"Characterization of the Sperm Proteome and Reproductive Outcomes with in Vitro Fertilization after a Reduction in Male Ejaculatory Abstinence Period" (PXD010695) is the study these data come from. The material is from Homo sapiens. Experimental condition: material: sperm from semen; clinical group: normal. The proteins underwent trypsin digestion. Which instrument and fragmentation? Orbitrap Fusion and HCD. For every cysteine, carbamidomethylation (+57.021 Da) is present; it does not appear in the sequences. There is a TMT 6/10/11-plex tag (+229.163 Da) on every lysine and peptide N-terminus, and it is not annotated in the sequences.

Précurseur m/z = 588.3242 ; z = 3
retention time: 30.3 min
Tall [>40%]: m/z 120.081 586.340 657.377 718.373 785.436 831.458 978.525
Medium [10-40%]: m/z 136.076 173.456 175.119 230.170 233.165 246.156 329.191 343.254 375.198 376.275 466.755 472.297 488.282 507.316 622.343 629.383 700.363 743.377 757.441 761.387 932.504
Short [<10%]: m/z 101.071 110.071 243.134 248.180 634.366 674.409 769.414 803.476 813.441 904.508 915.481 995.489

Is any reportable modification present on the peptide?
No modification to report.

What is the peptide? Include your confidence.
IENAQFLETIEAR
Assignment confidence: confident

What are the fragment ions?
b5 = 785.436; y6 = 718.373; b3 = 586.340; immonium F = 120.081; y7 = 831.458; b4 = 657.377; y8 = 978.525; b6 = 932.504; y2 = 246.156; b2 = 472.297; y6-18 = 700.363; y4 = 488.282; tag ion = 230.170; y3 = 375.198; a5 = 757.441; y1 = 175.119; b1 = 343.254; a4 = 629.383; LE internal = 243.134; y7-18 = 813.441; b6-17 = 915.481; immonium Q = 101.071; a6 = 904.508

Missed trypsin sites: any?
No site was missed.

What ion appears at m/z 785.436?
mz=785.436; ion=b5; description=the first 5 residues (IENAQ), charge 1+